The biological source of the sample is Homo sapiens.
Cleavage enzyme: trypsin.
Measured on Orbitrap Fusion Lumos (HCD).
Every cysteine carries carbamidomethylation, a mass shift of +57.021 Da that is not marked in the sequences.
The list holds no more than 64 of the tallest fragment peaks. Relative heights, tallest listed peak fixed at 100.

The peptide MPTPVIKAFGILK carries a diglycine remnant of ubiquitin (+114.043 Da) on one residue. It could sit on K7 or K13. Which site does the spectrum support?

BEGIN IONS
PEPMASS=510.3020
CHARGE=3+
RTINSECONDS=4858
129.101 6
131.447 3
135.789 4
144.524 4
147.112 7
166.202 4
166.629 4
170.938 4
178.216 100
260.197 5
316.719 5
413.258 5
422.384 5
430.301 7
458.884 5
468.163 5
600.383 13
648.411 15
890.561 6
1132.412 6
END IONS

The answer is K7, corresponding to MPTPVIK[GG]AFGILK. K7, not K13, is consistent with y1 at 147.112, y4 at 430.301 and y6 at 648.411.

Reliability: 99%
Ion assignments: 129.101 [y1-18], 147.112 [y1], 260.197 [y2], 430.301 [y4], 600.383 [y10^2], 648.411 [y6], 890.561 [y7]